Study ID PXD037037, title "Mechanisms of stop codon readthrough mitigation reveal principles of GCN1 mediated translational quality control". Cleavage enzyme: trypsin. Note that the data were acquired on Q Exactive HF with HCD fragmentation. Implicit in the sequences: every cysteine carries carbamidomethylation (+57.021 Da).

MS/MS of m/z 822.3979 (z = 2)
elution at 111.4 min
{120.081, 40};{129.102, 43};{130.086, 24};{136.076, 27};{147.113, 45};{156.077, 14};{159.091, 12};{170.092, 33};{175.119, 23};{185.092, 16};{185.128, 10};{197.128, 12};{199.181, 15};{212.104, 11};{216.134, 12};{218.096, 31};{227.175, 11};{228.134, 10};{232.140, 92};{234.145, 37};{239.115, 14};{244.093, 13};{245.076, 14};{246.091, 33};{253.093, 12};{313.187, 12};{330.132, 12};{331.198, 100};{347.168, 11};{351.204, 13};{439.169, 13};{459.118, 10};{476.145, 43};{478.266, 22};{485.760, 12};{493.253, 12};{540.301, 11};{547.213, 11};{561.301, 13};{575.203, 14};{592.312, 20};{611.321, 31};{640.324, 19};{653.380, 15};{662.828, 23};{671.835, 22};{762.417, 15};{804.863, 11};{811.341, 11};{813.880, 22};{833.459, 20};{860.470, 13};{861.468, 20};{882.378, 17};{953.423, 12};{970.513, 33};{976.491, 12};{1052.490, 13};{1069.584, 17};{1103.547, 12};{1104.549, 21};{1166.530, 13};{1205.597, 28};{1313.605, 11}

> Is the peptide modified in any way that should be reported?
No modification to report.

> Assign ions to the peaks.
y1 +K at 147.113; y2 +S at 234.145; y3 +P at 331.198; y4 +F at 478.266; y5 +N at 592.312; y7 +AV at 762.417; y8 +A at 833.459; y9 +H at 970.513; y9 2+ at 485.760; y10 +V at 1069.584; b2 +NM at 246.091; b4 +DD at 476.145; b7 +VVH at 811.341; b8 +A at 882.378; b9 +A at 953.423; b10 +V at 1052.490; b11 +N at 1166.530; b12 +F at 1313.605; y1-H2O at 129.102; y1-NH3 at 130.086; y2-H2O at 216.134; y3-H2O at 313.187; b4-NH3 at 459.118; a2 at 218.096; prec-NH3 2+ at 813.880; int. PS at 185.092; int. DDV at 330.132; immonium F at 120.081

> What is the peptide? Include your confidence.
1. NMDDVVHAAVNFPSK | secure

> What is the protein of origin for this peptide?
GTP-binding protein cgp-1 (cgp-1, Q18905, Caenorhabditis elegans), residues 321 to 335.